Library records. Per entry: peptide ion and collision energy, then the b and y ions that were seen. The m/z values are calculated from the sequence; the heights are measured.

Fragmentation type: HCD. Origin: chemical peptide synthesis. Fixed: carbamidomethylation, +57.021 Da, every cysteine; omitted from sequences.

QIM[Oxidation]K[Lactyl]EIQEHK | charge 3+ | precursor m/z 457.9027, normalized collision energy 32
142.589	8	y2 2+
147.113	700	y1
242.150	147	b2
284.172	999	y2
295.154	34	b4 2+
327.682	275	y5 2+
359.676	87	b5 2+
389.185	302	b3
392.203	121	y6 2+
413.214	502	y3
492.261	569	y7 2+
541.273	649	y4
565.779	698	y8 2+
589.301	76	b4
622.321	188	y9 2+
654.357	749	y5
718.344	90	b5
783.400	513	y6
983.516	64	y7

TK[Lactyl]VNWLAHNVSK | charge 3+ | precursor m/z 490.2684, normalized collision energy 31
147.113	999	y1
201.123	85	b3 2+
234.145	211	y2
258.145	357	b4 2+
292.661	49	y5 2+
302.171	477	b2
328.180	101	y6 2+
333.213	31	y3
384.722	840	y7 2+
401.239	160	b3
407.727	7	b6 2+
447.256	144	y4
477.761	134	y8 2+
511.775	10	b8 2+
515.282	133	b4
534.783	175	y9 2+
568.796	52	b9 2+
584.315	676	y5
584.317	676	y10 2+
618.330	10	b10 2+
655.352	639	y6
661.846	29	b11 2+
684.375	87	y11 2+
701.362	145	b5
768.436	661	y7
814.446	26	b6
885.483	30	b7
954.516	88	y8
1068.558	70	y9

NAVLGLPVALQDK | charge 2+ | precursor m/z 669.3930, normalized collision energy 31
147.113	345	y1
186.087	699	b2
285.156	999	b3
385.724	28	y7 2+
390.198	103	y3
398.240	124	b4
442.266	31	y8 2+
455.261	73	b5
503.282	300	y4
527.319	6	y10 2+
568.345	69	b6
574.320	238	y5
673.388	17	y6
770.441	784	y7
883.525	50	y8
940.546	455	y9
1053.630	391	y10
1152.699	114	y11
1223.736	7	y12

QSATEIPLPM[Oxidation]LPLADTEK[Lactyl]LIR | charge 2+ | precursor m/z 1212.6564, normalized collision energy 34
175.119	211	y1
216.098	149	b2
287.135	141	b3
288.203	44	y2
388.183	66	b4
401.287	46	y3
517.225	335	b5
601.403	107	y4
614.351	54	y10 2+
630.309	73	b6
727.362	60	b7
792.937	228	y13 2+
831.493	492	y6
946.520	102	y7
1017.557	124	y8
1130.642	54	y9
1227.694	999	y10
1340.778	223	y11
1584.867	371	y13
1795.003	555	y15